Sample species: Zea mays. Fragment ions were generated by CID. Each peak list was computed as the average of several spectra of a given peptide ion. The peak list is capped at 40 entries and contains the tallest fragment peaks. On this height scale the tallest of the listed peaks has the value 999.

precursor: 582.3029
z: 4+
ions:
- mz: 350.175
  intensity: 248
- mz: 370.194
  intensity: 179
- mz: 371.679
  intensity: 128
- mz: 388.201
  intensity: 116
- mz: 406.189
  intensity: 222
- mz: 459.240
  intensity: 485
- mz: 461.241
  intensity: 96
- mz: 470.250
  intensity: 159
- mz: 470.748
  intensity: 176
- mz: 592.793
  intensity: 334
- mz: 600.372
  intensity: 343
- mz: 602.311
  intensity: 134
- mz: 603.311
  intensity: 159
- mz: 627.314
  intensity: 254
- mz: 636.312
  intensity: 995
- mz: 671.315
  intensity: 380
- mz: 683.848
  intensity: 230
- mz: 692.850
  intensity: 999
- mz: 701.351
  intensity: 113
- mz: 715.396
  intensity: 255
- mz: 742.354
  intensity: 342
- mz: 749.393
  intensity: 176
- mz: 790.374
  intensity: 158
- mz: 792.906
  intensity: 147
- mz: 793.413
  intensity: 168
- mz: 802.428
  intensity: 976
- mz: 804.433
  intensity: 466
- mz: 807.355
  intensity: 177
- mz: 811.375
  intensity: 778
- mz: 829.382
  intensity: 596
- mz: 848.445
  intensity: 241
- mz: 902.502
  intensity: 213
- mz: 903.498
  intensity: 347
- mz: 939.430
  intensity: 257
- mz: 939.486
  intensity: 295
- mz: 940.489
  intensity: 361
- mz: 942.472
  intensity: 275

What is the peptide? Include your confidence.
1. HHLAPDASLLSSSAHSDLLQAR - 99%

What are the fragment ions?
692.850: y13 2+, 636.312: y12 2+, 802.428: y7, 811.375: b8-H2O, 829.382: b8, 459.240: b4, 671.315: b6, 600.372: y5, 742.354: b7, 592.793: y11 2+, 939.486: y8, 942.472: b9, 715.396: y6, 627.314: y12-H2O 2+, 683.848: y13-H2O 2+, 406.189: b8-H2O 2+, 370.194: b3-H2O, 749.393: y14 2+, 470.748: y8 2+ isotope, 793.413: y15 2+ isotope, 470.250: y8 2+, 792.906: y15 2+, 371.679: b7 2+, 388.201: b3, 461.241: y8-H2O 2+

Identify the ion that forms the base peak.
mz=692.850; ion=y13 2+; description=the last 13 residues (LSSSAHSDLLQAR), charge 2+